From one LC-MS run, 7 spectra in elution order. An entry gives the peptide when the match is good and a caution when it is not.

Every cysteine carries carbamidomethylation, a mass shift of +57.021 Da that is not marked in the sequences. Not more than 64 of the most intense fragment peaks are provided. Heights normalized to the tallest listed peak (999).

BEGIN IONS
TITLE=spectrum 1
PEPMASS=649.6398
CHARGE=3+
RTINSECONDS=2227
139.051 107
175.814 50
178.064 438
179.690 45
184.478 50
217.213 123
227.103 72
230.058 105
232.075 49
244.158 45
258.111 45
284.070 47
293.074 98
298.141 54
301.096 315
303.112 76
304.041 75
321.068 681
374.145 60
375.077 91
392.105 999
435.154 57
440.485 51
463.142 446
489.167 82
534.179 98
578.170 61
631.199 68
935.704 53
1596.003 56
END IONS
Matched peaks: -
Peptide candidates: unassigned
Neutral mass: 1945.898 Da

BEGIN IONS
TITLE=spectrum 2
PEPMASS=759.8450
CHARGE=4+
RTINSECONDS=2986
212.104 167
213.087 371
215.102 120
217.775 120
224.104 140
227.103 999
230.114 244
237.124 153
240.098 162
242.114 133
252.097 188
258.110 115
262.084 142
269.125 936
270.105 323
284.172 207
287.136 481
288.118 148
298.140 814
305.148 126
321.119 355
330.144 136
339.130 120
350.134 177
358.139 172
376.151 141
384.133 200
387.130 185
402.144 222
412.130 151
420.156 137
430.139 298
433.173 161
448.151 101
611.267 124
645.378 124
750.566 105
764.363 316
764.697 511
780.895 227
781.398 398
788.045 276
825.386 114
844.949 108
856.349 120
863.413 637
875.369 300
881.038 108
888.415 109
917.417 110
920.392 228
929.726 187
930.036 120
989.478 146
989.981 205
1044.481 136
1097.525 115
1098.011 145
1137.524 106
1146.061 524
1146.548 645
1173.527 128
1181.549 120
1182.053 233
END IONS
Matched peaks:
270.105,b3-H2O
287.136,y2-NH3
288.118,b3
298.140,int. PEA
420.156,a4
430.139,b4-H2O
448.151,b4
611.267,int. PEAPTD
764.697,y18³⁺
781.398,y12²⁺
989.981,y15²⁺
1098.011,y17²⁺
1137.524,y18-H2O²⁺
1146.548,y18²⁺
1173.527,y19-NH3²⁺
1182.053,y19²⁺
Peptide candidates:
1) EGTCPEAPTDECKPVK[Acetyl]WCALSHHER, probability 0.25
Neutral mass: 3035.351 Da

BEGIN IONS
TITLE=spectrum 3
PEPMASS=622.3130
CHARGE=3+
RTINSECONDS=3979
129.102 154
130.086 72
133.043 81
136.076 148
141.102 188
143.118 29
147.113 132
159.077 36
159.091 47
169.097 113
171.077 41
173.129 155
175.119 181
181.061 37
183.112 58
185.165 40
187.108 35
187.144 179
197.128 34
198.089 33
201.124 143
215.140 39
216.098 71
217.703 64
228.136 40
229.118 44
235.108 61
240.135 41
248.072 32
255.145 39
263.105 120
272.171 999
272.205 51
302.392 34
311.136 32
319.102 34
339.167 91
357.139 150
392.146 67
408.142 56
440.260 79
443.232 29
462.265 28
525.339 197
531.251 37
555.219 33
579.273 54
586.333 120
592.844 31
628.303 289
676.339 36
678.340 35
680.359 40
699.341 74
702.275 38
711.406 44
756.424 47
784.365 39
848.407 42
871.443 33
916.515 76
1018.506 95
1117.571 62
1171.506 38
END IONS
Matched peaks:
129.102,y1-H2O
130.086,y1-NH3
133.043,imm C(cam)
141.102,a2
147.113,y1
169.097,b2
525.339,y5
711.406,y7
871.443,y8
1018.506,y9
1117.571,y10
Peptide candidates:
1) APPACHLVFCGEPPAIK at M+1, probability 0.90
Mods: only the fixed ones | Formula: C84H130N22O22S2 | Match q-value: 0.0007 | Neutral mass: 1863.917 Da (M+1 peak) | Stretches of unproven order: A1-P2, P3-L7, G11-E12, P13-I16

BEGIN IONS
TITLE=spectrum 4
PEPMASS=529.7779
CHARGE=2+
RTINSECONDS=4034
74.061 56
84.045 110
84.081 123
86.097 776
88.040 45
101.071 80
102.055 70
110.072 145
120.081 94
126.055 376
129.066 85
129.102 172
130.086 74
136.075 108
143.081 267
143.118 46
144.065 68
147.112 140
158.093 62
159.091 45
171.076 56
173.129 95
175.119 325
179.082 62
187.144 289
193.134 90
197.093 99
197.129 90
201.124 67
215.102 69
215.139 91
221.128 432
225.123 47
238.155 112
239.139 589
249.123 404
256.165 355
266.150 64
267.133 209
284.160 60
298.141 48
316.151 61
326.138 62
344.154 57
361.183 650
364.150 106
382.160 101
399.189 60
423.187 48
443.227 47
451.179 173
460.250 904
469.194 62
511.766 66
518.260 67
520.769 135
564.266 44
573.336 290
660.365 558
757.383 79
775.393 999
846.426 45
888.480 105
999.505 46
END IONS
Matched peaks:
84.045,imm E-H2O
86.097,imm L/I
88.040,imm D
101.071,imm Q
102.055,imm E
143.081,a1
158.093,y1-NH3
171.076,b1
173.129,int. SI-CO
175.119,y1
201.124,int. SI
256.165,a2
266.150,b2-H2O
267.133,b2-NH3
284.160,b2
298.141,int. LDS-H2O
316.151,int. LDS
344.154,y3-NH3
361.183,y3
382.160,b3-NH3
399.189,b3
443.227,y4-NH3
460.250,y4
469.194,b4-NH3
520.769,p-H2O²⁺
573.336,y5
660.365,y6
757.383,y7-H2O
775.393,y7
888.480,y8
Peptide candidates:
1) [Acetyl]-QLDSIVGER, probability 0.70
Neutral mass: 1057.541 Da

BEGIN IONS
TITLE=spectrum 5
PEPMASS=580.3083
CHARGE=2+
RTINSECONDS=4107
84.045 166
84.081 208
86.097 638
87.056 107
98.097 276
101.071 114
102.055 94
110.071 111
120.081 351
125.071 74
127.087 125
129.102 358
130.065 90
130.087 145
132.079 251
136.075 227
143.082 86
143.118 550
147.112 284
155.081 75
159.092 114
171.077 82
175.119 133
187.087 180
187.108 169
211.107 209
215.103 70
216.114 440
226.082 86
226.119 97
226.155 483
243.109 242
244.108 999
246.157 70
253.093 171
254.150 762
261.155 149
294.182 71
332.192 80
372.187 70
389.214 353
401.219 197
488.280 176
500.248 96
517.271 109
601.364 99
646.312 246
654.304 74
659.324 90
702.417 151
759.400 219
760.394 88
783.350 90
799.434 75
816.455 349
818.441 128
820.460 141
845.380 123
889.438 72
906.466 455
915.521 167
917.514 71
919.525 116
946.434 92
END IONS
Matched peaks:
84.045,imm E-H2O
84.081,imm K-NH3
86.097,imm L/I
87.056,imm N
98.097,a1
101.071,imm Q
102.055,imm E
120.081,imm F
129.102,y1-H2O
130.087,y1-NH3
147.112,y1
226.155,a2
254.150,b2
261.155,y2
372.187,y3-NH3
389.214,y3
401.219,b3
500.248,y4-NH3
517.271,y4
646.312,y5
759.400,y6
889.438,y7-NH3
906.466,y7
Peptide candidates:
1) [Delta:H(2)C(2)]-VQFLEQQNK, probability 0.85
Mods: an acetaldehyde adduct on the N-terminus | Mass error: -1.1 ppm | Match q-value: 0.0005 | Neutral mass: 1158.602 Da | Stretches of unproven order: V1-Q2

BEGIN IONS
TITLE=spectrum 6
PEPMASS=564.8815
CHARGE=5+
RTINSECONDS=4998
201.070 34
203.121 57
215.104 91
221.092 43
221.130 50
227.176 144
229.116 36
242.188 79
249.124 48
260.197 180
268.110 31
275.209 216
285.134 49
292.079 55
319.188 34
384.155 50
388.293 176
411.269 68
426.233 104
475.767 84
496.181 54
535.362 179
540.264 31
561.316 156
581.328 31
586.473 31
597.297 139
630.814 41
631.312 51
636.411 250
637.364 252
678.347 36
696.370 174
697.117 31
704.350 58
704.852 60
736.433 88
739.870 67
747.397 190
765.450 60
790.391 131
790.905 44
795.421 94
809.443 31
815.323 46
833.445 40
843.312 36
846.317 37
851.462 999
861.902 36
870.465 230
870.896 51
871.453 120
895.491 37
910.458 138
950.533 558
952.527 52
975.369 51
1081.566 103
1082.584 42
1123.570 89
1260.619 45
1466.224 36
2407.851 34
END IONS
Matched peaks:
215.104,int. VD
221.130,int. TF-CO
227.176,a2
229.116,int. EV
242.188,int. LK
249.124,int. TF
275.209,y2
285.134,int. FH
292.079,int. MC
319.188,b5²⁺
388.293,y3
411.269,b3
426.233,b7²⁺
475.767,b8²⁺
496.181,int. HDNE
535.362,y4
540.264,int. PEVDV
630.814,y10²⁺
631.312,y10²⁺ iso1
636.411,y5
637.364,b5
704.350,y11²⁺
704.852,y11²⁺ iso1
736.433,b6
739.870,y12²⁺
765.450,y6
790.391,y13²⁺
833.445,b7-H2O
851.462,b7
861.902,y14-NH3²⁺
950.533,b8
1081.566,b9
1123.570,y9
1260.619,y10
Peptide candidates:
1) [Acetyl]-LVRPEVDVMCTAFHDNEETFLKK, probability 0.85
Mods: acetylation on the N-terminus | Formula: C124H194N32O39S2 | Mass error: +3.1 ppm | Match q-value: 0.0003 | Neutral mass: 2819.371 Da | Stretches of unproven order: L1-R3, P4-E5, D15-E17

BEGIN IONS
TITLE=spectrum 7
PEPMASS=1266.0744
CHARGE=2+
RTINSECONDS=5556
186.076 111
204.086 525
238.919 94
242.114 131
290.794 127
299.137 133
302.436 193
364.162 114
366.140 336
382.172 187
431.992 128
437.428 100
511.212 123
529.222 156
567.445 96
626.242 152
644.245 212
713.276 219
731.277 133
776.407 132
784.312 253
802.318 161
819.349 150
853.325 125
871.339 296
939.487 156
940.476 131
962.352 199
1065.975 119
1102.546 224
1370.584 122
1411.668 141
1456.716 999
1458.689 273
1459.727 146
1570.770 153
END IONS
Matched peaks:
242.114,b3
299.137,b4
382.172,b5-H2O
511.212,b6-H2O
529.222,b6
626.242,b7-H2O
644.245,b7
713.276,b8-H2O
731.277,b8
776.407,y7
784.312,b9-H2O
802.318,b9
939.487,y8
962.352,b10
1102.546,y9
1456.716,y12
Peptide candidates:
1) [Delta:H(2)C(2)]-SGAGTEDSACIPWAYYSTVDQVK, probability 0.90
Mods: an acetaldehyde adduct on the N-terminus | Mass error: +0.8 ppm | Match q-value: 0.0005 | Neutral mass: 2530.134 Da | Stretches of unproven order: S1-A3, T5-E6, P12-A14, S17-K23

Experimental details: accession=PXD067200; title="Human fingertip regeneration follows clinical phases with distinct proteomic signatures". This sample is of Homo sapiens origin. Sample conditions: material: wound fluid; clinical group: fingertip amputation wound; treatment: silicone finger cap. Digestion protease: trypsin. Spectrometer: Q Exactive HF.